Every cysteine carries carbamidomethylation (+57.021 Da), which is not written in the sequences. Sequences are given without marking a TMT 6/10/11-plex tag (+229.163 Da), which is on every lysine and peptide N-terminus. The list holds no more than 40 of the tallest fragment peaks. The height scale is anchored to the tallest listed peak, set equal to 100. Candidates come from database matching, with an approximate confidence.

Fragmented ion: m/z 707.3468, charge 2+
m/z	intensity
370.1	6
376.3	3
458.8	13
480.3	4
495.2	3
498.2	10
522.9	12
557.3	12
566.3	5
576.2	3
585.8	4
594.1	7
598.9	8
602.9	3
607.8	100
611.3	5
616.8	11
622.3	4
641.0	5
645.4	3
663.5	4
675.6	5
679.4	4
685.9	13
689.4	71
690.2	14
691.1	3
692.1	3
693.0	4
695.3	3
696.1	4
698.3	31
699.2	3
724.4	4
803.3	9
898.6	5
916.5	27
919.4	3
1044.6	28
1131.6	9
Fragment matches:
y3	370.1
y4	498.2
y5	611.3
y6	724.4
b5	803.3
b6	916.5
b7	1044.6
b8	1131.6
y4-H2O	480.3
b6-H2O	898.6
precursor-H2O++	698.3
Likeliest peptide: NCGELLQSTY (99%)
Mods: only the fixed ones
Chemical formula: C57[13C]4H97N14[15N]O21S
Calculated mass: 1412.6809 Da
Error: -1.3 ppm
Intensity explained: 29%
Backbone bonds with an ion: 5 of 9
Protein's organism: Rattus norvegicus
Order taken from the database: N1-E4, T9-Y10

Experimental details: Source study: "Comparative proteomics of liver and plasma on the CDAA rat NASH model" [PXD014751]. Sample species: Rattus norvegicus. Experimental condition: strain: Han Wistar (RjHan:WI); time: 12 weeks on diet; diet: CDAA and CSAA animals mixed in one TMT plex. Digestion was done with trypsin. Spectra were acquired by CID fragmentation; the instrument was Orbitrap Fusion Lumos. Fragments were measured at unit resolution, so match them within 0.5 m/z.